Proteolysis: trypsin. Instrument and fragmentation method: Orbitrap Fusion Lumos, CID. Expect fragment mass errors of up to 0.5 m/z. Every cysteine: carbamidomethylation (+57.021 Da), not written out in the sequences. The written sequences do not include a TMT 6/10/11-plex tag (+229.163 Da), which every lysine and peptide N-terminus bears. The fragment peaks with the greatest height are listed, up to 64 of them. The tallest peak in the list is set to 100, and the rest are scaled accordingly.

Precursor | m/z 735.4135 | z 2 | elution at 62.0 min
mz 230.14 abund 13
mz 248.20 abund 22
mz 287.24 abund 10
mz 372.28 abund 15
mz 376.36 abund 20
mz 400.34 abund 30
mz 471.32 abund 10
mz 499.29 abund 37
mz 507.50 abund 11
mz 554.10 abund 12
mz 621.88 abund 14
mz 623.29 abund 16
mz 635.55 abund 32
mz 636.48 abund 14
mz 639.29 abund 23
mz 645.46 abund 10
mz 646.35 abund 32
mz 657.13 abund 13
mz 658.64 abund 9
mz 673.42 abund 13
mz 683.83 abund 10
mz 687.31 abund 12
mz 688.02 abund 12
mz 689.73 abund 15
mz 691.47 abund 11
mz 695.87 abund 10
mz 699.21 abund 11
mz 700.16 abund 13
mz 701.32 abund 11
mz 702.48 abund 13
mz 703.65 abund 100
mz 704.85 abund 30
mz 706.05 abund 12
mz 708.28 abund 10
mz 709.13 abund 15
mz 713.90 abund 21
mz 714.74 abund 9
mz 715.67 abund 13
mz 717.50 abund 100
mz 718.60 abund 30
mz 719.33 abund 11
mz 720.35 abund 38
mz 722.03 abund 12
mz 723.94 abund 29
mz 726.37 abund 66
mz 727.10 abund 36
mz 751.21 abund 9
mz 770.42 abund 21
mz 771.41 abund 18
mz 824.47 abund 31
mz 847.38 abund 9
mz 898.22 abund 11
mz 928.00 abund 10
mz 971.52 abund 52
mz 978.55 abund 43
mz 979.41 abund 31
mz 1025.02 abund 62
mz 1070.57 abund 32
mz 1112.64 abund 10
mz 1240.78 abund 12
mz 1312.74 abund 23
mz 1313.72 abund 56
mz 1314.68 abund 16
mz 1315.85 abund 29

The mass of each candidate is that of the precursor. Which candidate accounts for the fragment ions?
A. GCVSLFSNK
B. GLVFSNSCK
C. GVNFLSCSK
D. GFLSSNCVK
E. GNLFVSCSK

Option B, GLVFSNSCK. Matches among the b and y ions: 3 for A, 10 for B, 4 for C, 3 for D and 4 for E.

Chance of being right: 0.99
Peak identities: 376.36 y1, 623.29 y3, 824.47 y5, 971.52 y6, 1070.57 y7, 287.24 b1, 400.34 b2, 499.29 b3, 646.35 b4, 847.38 b6, 720.35 y4-NH3, 372.28 a2, 471.32 a3, 726.37 prec-H2O++